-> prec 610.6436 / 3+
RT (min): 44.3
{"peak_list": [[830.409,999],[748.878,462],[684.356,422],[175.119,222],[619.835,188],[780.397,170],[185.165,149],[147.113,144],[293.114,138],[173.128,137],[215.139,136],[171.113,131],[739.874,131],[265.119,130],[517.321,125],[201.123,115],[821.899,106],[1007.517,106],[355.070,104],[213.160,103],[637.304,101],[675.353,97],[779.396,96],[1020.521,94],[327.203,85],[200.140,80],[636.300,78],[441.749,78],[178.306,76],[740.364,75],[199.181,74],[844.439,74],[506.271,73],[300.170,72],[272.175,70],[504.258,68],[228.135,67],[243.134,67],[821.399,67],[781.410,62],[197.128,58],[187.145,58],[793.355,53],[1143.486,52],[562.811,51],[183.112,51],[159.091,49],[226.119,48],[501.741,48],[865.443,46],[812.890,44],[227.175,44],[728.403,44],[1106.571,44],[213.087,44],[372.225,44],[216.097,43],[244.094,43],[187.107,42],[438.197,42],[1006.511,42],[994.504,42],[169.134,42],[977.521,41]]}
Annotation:
175.119 y1 +R
517.321 y4 +SVR
441.749 y7++ +HLD
506.271 y8++ +E
562.811 y9++ +L
619.835 y10++ +N
684.356 y11++ +E
748.878 y12++ +E
830.409 y13++ +Y
171.113 b2 +AV
728.403 y6-NH3
994.504 y8-NH3
675.353 y11-H2O++
739.874 y12-H2O++
740.364 y12-NH3++
821.399 y13-H2O++
821.899 y13-NH3++
187.107 internal SV
200.140 internal NL-CO
215.139 internal LE-CO
216.097 internal EN-CO
228.135 internal NL
243.134 internal LE
244.094 internal EN
265.119 internal YE-CO
293.114 internal YE
Leading candidate: AVYEENLEHLDSVRR
Posterior probability: 0.99
Monoisotopic mass: 1828.9068 Da
Precursor error: +1.2 ppm
Explained intensity: 59%
Bonds covered: 9 of 14
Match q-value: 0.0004
Measured neutral mass: 1828.909 Da

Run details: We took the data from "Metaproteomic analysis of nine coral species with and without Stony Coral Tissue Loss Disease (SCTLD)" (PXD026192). Recorded for this sample: organism: Pseudodiploria strigosa; material: coral nubbin (tissue with skeleton). Peptides were produced with trypsin as the protease. The peptides were measured on Orbitrap Fusion Lumos.